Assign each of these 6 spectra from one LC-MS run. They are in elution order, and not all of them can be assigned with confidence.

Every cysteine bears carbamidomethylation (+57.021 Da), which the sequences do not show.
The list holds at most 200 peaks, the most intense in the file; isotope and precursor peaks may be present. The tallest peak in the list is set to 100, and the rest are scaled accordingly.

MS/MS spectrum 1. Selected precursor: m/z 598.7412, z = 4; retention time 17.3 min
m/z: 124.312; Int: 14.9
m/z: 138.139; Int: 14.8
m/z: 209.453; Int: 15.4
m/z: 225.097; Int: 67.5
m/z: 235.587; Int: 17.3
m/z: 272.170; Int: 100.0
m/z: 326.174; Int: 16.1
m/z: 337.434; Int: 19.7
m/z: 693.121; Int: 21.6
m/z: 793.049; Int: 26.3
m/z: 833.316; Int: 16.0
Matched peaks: y2 (272.170), b2 (225.097)
Putative peptide: SHSDASVGSHSSTESEHGSSS(ph)PR (confidence 0.40)

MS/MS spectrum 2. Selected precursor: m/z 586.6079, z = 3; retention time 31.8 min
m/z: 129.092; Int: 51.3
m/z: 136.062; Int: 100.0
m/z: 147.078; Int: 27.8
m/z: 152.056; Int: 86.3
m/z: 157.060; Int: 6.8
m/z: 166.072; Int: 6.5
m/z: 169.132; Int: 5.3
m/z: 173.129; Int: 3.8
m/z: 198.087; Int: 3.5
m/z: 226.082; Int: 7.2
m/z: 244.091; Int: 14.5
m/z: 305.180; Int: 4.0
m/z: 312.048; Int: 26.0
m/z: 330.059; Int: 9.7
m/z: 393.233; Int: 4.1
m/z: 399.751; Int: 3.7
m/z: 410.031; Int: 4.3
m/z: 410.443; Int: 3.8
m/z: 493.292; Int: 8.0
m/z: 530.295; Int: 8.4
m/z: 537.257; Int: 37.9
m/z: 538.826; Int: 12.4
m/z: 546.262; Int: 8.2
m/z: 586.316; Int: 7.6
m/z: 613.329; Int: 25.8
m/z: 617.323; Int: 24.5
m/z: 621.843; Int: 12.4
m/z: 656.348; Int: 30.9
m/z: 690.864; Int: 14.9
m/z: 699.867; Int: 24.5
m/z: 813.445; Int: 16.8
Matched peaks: y3 (305.180), y7++ (393.233), y9++ (493.292), y11++ (621.843), y11-NH3++ (613.329), y12-H3PO4++ (656.348), y13-H3PO4++ (699.867), b2-H2O (157.060), b3-H2O (244.091), a2 (147.078)
Putative peptide: SSSSS(ph)QESLNRPLSAK (confidence 0.55); alternatively SS(ph)SSSQESLNRPLSAK (confidence 0.15); alternatively S(ph)SSSSQESLNRPLSAK (confidence 0.10); alternatively SSSS(ph)SQESLNRPLSAK (confidence 0.05)
Positional isomers that this scan does not fully resolve.

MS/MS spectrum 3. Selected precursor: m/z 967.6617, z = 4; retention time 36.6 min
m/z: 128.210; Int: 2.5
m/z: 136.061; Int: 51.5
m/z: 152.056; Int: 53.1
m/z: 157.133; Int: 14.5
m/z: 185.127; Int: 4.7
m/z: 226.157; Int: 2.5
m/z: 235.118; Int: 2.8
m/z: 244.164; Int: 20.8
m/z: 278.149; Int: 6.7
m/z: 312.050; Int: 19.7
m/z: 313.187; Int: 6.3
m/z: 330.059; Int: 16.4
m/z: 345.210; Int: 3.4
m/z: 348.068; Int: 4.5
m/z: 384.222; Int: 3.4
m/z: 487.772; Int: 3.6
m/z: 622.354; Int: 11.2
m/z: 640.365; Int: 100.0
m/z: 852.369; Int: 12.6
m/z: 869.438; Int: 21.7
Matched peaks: nothing assigned
Putative peptide: none found

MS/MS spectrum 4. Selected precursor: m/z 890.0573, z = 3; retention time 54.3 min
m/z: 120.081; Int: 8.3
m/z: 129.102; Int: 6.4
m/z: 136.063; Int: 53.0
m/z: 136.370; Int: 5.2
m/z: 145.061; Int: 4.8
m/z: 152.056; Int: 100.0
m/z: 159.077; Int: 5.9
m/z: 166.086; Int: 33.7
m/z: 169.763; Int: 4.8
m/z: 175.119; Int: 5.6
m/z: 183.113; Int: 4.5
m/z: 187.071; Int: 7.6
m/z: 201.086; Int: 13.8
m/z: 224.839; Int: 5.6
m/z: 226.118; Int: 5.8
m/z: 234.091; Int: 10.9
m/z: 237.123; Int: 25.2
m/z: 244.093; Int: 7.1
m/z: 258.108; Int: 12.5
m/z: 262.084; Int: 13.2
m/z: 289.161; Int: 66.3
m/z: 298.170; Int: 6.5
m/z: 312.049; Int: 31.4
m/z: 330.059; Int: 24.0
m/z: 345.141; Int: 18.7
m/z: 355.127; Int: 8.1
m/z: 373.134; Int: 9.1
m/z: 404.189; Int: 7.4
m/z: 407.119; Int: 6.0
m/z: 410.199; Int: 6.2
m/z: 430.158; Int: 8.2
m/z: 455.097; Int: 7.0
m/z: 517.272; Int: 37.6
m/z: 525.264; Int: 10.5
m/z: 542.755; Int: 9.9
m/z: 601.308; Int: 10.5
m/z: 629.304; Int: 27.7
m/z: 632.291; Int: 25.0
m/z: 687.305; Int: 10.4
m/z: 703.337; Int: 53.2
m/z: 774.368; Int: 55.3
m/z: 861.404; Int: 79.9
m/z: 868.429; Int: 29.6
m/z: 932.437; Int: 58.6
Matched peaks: y1 (175.119), y2 (289.161), y3 (404.189), y4 (517.272), y5 (632.291), y6 (703.337), y7 (774.368), y8 (861.404), y9 (932.437), b2 (262.084), b7 (687.305), a2 (234.091), internal GT (159.077), internal AD (187.071), internal EA (201.086), internal AGD (244.093), internal AAD (258.108), internal SAAD (345.141), internal AGDE (373.134), internal PALAGD (525.264)
Putative peptide: CTPGTGLGTS(ph)PALAGDEAASAADLDNR (confidence 0.75); alternatively CTPGTGLGT(ph)SPALAGDEAASAADLDNR (confidence 0.10)
Positional isomers that this scan does not fully resolve.

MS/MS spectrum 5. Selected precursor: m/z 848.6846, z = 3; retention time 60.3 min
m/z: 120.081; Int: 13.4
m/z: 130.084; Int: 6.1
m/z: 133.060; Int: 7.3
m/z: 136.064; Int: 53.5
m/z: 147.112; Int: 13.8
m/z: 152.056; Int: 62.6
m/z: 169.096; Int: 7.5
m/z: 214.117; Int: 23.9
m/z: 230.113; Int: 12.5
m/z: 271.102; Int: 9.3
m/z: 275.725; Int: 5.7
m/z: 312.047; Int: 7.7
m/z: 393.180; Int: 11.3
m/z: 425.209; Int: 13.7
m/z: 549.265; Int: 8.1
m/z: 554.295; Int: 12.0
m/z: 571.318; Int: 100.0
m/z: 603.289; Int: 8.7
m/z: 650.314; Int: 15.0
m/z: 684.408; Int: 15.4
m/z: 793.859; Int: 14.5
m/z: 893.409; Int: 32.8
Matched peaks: y1 (147.112), y3 (393.180), y5 (549.265), y6 (650.314), y8 (893.409), b2 (214.117), y1-NH3 (130.084)
Putative peptide: VNLWKSDS(ph)S(ph)LETMENTGVMDK (confidence 0.20); alternatively VNLWKS(ph)DSS(ph)LETMENTGVMDK (confidence 0.20); alternatively VNLWKS(ph)DS(ph)SLETMENTGVMDK (confidence 0.15); alternatively VNLWKSDSS(ph)LET(ph)MENTGVMDK (confidence 0.10)
Positional isomers that this scan does not fully resolve.

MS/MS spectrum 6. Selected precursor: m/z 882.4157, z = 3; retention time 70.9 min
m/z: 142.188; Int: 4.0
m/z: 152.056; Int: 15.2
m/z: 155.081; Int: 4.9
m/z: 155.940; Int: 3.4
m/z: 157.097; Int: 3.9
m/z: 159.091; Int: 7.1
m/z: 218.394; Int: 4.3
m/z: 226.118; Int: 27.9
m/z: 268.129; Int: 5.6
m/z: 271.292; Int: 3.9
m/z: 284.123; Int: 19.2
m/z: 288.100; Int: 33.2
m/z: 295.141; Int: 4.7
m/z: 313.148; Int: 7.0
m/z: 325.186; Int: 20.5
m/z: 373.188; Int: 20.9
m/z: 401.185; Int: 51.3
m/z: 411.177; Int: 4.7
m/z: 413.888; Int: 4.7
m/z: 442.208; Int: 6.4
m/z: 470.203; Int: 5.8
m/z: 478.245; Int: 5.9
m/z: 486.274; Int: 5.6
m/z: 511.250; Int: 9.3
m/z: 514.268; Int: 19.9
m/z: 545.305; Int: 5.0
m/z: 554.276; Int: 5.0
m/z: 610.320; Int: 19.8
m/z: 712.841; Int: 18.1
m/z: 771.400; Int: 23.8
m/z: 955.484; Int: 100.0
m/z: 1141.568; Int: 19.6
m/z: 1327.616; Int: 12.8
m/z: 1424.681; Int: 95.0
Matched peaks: y5 (545.305), y7 (771.400), y9 (955.484), y9++ (478.245), y10 (1141.568), y12 (1327.616), y13 (1424.681), y13++ (712.841), b3-H3PO4 (288.100), b4-H3PO4 (401.185), b5-H3PO4 (514.268), internal PG (155.081), internal PQ (226.118), internal PGE (284.123), internal SPQ-H2O (295.141), internal SPQ (313.148), internal PQV (325.186), internal PGEW (470.203), internal PTSPQ (511.250), internal PTSPQV (610.320), Imm-W (159.091)
Putative peptide: SMS(ph)LIPTSPQVPGEWPSPEELGAR (confidence 0.30); alternatively S(ph)MSLIPTSPQVPGEWPSPEELGAR (confidence 0.30); alternatively SMSLIPTS(ph)PQVPGEWPSPEELGAR (confidence 0.25)
Positional isomers that this scan does not fully resolve.

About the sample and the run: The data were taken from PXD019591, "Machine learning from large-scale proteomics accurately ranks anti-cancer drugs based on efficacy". Sample organism: Homo sapiens. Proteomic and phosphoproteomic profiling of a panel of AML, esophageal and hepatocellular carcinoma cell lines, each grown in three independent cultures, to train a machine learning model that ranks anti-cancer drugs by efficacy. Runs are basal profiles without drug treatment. Sample conditions: material: cancer cell line. The protease here was trypsin. Note that the instrument was Q Exactive Plus.